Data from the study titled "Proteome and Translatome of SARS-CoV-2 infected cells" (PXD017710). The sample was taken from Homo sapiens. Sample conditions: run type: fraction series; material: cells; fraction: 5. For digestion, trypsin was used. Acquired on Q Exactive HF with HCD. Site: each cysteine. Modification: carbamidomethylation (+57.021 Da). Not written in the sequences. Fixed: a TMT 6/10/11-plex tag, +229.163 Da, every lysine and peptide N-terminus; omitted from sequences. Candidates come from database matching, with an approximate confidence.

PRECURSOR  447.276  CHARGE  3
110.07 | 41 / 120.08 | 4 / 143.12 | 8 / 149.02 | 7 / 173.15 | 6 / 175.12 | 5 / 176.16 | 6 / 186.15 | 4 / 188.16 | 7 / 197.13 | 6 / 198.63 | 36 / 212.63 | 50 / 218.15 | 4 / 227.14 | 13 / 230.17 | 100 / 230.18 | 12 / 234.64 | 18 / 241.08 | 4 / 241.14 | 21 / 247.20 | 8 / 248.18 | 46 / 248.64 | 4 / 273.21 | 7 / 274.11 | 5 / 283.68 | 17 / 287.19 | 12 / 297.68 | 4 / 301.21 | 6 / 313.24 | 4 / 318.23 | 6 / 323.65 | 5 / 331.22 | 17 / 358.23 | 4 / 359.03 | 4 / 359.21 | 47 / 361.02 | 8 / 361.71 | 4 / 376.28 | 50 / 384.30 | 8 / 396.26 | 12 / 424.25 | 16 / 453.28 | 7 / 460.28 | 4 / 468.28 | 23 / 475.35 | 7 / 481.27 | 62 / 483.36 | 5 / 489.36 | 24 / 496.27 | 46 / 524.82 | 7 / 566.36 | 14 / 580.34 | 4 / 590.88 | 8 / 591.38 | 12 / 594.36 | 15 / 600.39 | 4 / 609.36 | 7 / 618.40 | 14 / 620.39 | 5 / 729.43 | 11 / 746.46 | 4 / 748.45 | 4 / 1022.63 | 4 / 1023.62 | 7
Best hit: GHGLQELK
P(correct): 99%
Mods: only the fixed ones
Molecular formula: C54[13C]8H104N14[15N]2O16
Monoisotopic mass: 1338.8025 Da
Backbone bonds with an ion: 7 of 7
Protein match: Putative GTP-binding protein 6 (GTPBP6, O43824)
Protein positions: 441-448
Protein's organism: Homo sapiens
Observed mass: 1338.806 Da
Assigned peaks: tag ion at 230.17; b3 at 481.27; b2(2+) at 212.63; y1 at 376.28; Imm-H at 110.07; y2 at 489.36; b3(2+) at 241.14; b2 at 424.25; b4 at 594.36; a4 at 566.36; y3 at 618.40; b1 at 287.19; a2 at 396.26; y4-NH3 at 729.43; a3 at 453.28; b4(2+) at 297.68; y3-H2O at 600.39; y4 at 746.46; b5(2+) at 361.71